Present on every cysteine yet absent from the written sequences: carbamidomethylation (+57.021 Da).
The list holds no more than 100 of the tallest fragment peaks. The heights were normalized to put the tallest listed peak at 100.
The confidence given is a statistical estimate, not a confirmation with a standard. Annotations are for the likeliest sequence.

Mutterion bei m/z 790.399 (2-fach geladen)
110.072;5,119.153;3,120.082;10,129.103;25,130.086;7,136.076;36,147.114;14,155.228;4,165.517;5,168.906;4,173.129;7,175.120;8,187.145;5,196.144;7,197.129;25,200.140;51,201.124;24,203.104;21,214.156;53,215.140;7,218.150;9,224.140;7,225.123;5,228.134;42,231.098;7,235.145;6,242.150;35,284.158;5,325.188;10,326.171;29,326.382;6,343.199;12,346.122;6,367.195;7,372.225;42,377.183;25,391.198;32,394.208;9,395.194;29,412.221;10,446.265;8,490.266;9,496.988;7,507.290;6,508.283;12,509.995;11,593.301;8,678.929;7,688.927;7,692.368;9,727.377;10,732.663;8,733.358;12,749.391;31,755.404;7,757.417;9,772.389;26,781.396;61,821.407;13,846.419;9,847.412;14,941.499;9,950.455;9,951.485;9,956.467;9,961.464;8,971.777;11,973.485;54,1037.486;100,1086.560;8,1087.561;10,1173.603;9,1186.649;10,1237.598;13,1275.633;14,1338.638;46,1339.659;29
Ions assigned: [(147.114, "y1+"), (218.150, "y2+"), (446.265, "y4+"), (593.301, "y5+"), (692.368, "y6+"), (821.407, "y7+"), (950.455, "y8+"), (1037.486, "y9+"), (1237.598, "y11+"), (1338.638, "y12+"), (242.150, "b2+"), (343.199, "b3+"), (129.103, "y1-H2O+"), (130.086, "y1-NH3+"), (200.140, "y2-H2O+"), (201.124, "y2-NH3+"), (757.417, "y7-CH4SO+"), (973.485, "y9-CH4SO+"), (1173.603, "y11-CH4SO+"), (224.140, "b2-H2O+"), (225.123, "b2-NH3+"), (325.188, "b3-H2O+"), (326.171, "b3-NH3+"), (412.221, "b4-H2O+"), (214.156, "a2+"), (781.396, "precursor-H2O++")]
Rank 1: QLTSISEEVM(ox)DLAK
Est. probability: 99%
Competing matches: none found
Modified residues: oxidation on M10 | Theoretical neutral mass: 1578.7811 Da | Intensity explained: 49% | Protein match: Bifunctional 3'-5' exonuclease/ATP-dependent helicase WRN (WRN, Q14191) | Residues: 253-266 | Precursor neutral mass: 1578.783 Da

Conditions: The sample material stems from Homo sapiens. Proteolysis was carried out with trypsin. Tandem mass spectra were obtained by HCD.